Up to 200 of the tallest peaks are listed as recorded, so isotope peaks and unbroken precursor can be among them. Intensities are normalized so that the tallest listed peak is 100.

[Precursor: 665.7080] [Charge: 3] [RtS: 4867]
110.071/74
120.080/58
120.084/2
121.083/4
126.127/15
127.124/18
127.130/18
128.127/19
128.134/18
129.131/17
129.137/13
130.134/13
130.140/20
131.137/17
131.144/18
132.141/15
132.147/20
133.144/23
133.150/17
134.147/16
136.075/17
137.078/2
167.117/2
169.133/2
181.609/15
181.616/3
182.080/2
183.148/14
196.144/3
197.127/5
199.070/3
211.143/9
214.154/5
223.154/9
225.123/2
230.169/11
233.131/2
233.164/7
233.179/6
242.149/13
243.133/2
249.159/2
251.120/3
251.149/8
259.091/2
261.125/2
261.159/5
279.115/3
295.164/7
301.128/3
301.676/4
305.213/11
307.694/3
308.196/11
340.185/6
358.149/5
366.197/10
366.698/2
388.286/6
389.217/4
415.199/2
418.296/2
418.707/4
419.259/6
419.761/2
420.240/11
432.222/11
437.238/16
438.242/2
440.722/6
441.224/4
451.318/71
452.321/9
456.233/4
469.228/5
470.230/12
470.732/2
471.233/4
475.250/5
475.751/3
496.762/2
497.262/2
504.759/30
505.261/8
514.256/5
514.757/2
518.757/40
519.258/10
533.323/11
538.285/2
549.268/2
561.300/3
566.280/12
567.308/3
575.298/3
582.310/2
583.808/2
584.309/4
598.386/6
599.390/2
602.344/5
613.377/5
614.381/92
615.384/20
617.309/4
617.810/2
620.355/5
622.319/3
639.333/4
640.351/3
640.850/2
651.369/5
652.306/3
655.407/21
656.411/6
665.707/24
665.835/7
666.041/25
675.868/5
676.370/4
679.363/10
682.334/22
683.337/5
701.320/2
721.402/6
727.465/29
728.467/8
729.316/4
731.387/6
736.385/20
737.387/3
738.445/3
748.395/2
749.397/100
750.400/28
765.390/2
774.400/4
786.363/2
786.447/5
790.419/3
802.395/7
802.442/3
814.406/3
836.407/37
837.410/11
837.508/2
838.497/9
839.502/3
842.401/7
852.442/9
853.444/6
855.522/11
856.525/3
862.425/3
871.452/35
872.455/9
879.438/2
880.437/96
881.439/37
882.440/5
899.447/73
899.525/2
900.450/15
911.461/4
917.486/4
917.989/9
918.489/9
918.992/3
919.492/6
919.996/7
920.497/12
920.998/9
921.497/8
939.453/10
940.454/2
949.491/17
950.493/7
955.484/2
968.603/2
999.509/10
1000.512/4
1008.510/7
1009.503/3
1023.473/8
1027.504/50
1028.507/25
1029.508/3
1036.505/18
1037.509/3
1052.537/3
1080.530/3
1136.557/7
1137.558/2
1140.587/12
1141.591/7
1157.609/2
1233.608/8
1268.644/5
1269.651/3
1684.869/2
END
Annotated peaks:
y1 +K(tmtpro)	451.318
y2 +Y	614.381
y2²⁺	307.694
y3 +I	727.465
y4 +Q	855.522
y5 +L	968.603
b1 +(tmtpro)-D	420.240
b2 +I	533.323
b3 +S	620.355
b4 +E	749.397
b5 +M	880.437
b6 +F	1027.504
b7 +L	1140.587
b8 +Q	1268.644
y4-H2O	837.508
y4-NH3	838.497
b3-H2O	602.344
b4-H2O	731.387
b5-H2O	862.425
a4	721.402
a5	852.442
a6	999.509
parent³⁺	665.707
int. LQ-CO	214.154
int. FL-CO	233.164
int. LQ	242.149
int. MF-CO	251.120
int. FL	261.159
int. MF	279.115
int. FLQ	389.217
Imm-F	120.080
Imm-Y	136.075
intact tag	305.213
reporter	126.127
reporter	127.124
reporter	127.130
reporter	128.127
reporter	128.134
reporter	129.131
reporter	129.137
reporter	130.134
reporter	130.140
reporter	131.137
reporter	131.144
reporter	132.141
reporter	132.147
reporter	133.144
reporter	133.150
reporter	134.147
Imm-F isotope	121.083
Imm-Y isotope	137.078
y1 isotope	452.321
y2 isotope	615.384
parent³⁺ isotope	666.041
y3 isotope	728.467
b4 isotope	750.400
y4-NH3 isotope	839.502
a5 isotope	853.444
y4 isotope	856.525
b5 isotope	881.439
b5 2nd isotope	882.440
a6 isotope	1000.512
b6 isotope	1028.507
b6 2nd isotope	1029.508
b7 isotope	1141.591
b8 isotope	1269.651
Ranked matches: {"(tmtpro)-DISEMFLQIYK(tmtpro)": "99%"}
PTMs: a TMTpro tag on the N-terminus and a TMTpro tag on K11; Chemical formula: C80[13C]14H149N15[15N]4O25S; Calculated monoisotopic mass: 1994.1044 Da; Mass error: -1.1 ppm; Explained intensity: 54%; Backbone bonds with an ion: 10 of 10; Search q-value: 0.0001; Organism: Homo sapiens; Neutral mass: 1994.102 Da

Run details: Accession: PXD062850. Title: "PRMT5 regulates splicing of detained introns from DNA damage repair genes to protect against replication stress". Organism of origin: Homo sapiens. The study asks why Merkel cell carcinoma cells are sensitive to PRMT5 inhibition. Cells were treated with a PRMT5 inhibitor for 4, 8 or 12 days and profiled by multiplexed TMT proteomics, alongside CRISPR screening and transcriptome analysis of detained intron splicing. Urea lysis, reduction and alkylation, chloroform-methanol precipitation, LysC/trypsin digestion, TMT labelling, basic pH reversed-phase fractionation (96 concatenated to 24, 12 analysed), LC-MS/MS on Orbitrap Eclipse. Sample details: material: Merkel cell carcinoma cells. The proteins underwent trypsin digestion. How were the spectra acquired? On Orbitrap Eclipse, using HCD.